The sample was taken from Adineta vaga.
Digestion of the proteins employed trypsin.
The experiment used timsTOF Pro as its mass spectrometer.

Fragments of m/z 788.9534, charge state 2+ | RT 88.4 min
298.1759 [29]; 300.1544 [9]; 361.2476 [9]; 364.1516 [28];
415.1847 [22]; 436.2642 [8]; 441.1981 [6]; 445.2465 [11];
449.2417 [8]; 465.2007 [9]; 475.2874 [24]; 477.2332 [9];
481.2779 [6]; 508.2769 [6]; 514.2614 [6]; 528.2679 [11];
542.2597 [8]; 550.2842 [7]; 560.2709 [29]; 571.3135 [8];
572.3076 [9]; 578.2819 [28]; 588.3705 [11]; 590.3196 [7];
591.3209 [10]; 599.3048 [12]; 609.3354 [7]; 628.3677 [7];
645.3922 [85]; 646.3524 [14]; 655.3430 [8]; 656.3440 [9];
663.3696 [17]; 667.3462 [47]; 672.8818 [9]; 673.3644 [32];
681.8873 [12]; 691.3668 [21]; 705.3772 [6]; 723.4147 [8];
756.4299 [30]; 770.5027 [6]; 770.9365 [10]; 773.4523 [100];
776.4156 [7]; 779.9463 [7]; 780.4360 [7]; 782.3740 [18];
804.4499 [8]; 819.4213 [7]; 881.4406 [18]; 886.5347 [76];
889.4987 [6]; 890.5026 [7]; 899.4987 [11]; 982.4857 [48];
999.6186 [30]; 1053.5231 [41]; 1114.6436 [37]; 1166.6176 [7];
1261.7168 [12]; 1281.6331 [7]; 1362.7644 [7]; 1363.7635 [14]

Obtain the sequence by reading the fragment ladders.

Precursor record: m/z 788.9534 | charge 2+ | neutral mass 1575.892 Da.

We read the y series from the C-terminus, starting from water plus a proton (19.018):
y? 361.2476: +342.2298 = a gap, left open
y? 475.2874: +114.0398 = N
y? 588.3705: +113.0831 = L/I
y? 645.3922: +57.0217 = G
y? 773.4523: +128.0601 = Q
y? 886.5347: +113.0824 = L/I
y? 999.6186: +113.0839 = L/I
y? 1114.6436: +115.0250 = D
y? 1261.7168: +147.0732 = F
y? 1362.7644: +101.0476 = T
Last y -> MH+ (whole peptide): 214.14 = a gap, perhaps L/I + T

Take a proton (1.007) as the start and read the b series from the N-terminus:
b? 578.2819: +577.2746 = a gap, left open
b? 691.3668: +113.0849 = L/I
b? 804.4499: +113.0831 = L/I

The steps fix [214.14]TFDLLQGLN[342.2298], where a mass stands for residues that they leave open. Mass does not tell L from I, so L stands for either.

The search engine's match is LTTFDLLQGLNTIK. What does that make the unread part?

- LT: calculated 214.132, observed 214.14
- TIK: calculated 342.227, observed 342.2298
The whole peptide comes to 1575.887 Da, against 1575.892 measured.

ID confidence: 99%
What each peak is: 298.1759 = b3-H2O | 361.2476 = y3 | 364.1516 = internal TFD | 445.2465 = b4-H2O | 465.2007 = internal TTFD | 475.2874 = y4 | 477.2332 = internal TFDL | 550.2842 = a5 | 560.2709 = b5-H2O | 578.2819 = b5 | 588.3705 = y5 | 628.3677 = y6-NH3 | 645.3922 = y6 | 663.3696 = a6 | 672.8818 = y12-H2O++ | 681.8873 = y12++ | 691.3668 = b6 | 756.4299 = y7-NH3 | 773.4523 = y7 | 779.9463 = precursor-H2O++ | 780.4360 = precursor-NH3++ | 804.4499 = b7 | 886.5347 = y8 | 999.6186 = y9 | 1114.6436 = y10 | 1261.7168 = y11 | 1362.7644 = y12